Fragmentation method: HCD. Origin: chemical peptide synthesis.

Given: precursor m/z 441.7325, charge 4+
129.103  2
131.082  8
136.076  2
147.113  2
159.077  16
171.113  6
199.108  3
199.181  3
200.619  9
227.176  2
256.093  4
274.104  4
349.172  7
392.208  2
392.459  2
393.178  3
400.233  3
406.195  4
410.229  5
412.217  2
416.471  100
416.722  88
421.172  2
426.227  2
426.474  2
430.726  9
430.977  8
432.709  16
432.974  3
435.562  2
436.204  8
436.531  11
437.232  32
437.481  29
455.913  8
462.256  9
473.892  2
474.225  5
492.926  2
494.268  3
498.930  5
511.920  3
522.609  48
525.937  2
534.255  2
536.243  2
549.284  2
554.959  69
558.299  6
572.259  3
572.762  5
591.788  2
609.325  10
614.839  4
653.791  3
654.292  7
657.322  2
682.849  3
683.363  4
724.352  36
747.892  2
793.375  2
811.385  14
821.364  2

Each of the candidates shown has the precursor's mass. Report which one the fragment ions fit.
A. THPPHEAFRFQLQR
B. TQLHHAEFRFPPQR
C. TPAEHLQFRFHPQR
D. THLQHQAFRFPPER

Answer: C
The b and y ion matches total 1 for A, 4 for B, 15 for C and 1 for D.

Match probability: 99%
Fragment ions:
- a2, 171.113
- b2, 199.108
- y3++, 200.619
- y12++++, 392.208
- y12++++ 13C, 392.459
- y3, 400.233
- y9+++, 410.229
- y6-NH3++, 412.217
- y13++++, 416.471
- y13++++ 13C, 416.722
- precursor-H2O++++, 437.232
- precursor-NH3++++, 437.481
- y10+++, 455.913
- y7++, 494.268
- y11+++, 498.930
- y12+++, 522.609
- b5, 536.243
- y13+++, 554.959
- y8++, 558.299
- y9++, 614.839
- b11++, 682.849
- y10++, 683.363
- y11++, 747.892